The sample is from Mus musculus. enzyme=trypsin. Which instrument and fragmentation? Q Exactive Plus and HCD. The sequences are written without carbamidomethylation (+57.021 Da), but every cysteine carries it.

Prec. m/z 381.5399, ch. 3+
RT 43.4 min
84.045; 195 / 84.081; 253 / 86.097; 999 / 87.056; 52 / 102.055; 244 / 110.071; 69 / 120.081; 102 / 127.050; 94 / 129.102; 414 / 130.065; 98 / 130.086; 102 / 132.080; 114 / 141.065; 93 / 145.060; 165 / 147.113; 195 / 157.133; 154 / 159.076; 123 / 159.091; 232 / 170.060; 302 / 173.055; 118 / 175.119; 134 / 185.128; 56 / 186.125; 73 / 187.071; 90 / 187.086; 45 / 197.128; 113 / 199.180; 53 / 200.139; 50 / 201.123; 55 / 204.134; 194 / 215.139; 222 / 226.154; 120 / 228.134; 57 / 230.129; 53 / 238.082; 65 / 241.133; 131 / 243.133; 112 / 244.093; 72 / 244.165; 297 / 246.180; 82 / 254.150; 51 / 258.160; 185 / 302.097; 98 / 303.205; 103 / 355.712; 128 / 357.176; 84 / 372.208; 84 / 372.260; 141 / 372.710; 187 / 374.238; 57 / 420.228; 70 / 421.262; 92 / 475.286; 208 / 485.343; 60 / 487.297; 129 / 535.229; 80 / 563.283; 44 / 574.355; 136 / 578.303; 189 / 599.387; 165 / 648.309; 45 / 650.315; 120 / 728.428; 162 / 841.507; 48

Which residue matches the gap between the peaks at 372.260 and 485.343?
The match is leucine or isoleucine (L/I): gap 113.083, residue mass 113.084.

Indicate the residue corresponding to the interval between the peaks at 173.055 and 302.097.
Taking the difference yields 129.042, in agreement with glutamate (E), residue mass 129.043.

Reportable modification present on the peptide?
Yes, list deamidation on N1.

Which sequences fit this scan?
N(deam)GELENIKPK [95%]

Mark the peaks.
ion	m/z
imm L/I	86.097
y1-H2O	129.102
y2	244.165
imm K-NH3	84.081
imm E	102.055
imm E-H2O	84.045
y1	147.113
a2	145.060
y5	599.387
y6	728.428
y3	372.260
y6-H2O^2	355.712
y2-H2O	226.154
b2	173.055
y1-NH3	130.086
b3	302.097
y7^2	421.262
LEN internal	357.176
y4	485.343
imm N	87.056
y7	841.507

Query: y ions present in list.
y1, y2, y3, y4, y5, y6 and y7.

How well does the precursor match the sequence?
Against the calculated m/z of 381.5399, the error is 0.0 ppm.

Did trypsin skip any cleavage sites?
No missed sites.